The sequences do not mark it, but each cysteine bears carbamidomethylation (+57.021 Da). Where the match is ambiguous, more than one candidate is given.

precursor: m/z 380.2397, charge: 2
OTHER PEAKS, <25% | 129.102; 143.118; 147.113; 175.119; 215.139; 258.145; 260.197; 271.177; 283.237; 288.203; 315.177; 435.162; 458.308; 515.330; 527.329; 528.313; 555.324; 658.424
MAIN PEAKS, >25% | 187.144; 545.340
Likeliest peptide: TISGLLR (prob. 0.95)
Formula: C33H62N10O10
Theoretical neutral mass: 758.4650 Da
Precursor mass error: -0.3 ppm
Matched intensity: 93%
Backbone bonds with an ion: 5 of 6
Observed mass: 758.465 Da
Order taken from the database: G4-L5
Peak identities:
m/z 175.119: y1
m/z 288.203: y2
m/z 458.308: y4
m/z 545.340: y5
m/z 658.424: y6
m/z 215.139: b2
m/z 271.177: y2-NH3
m/z 527.329: y5-H2O
m/z 528.313: y5-NH3
m/z 187.144: a2
m/z 258.145: int. ISG

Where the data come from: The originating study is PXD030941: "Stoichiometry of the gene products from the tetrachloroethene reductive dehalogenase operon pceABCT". The enzyme used for digestion was trypsin. MS used: Orbitrap Exploris 480.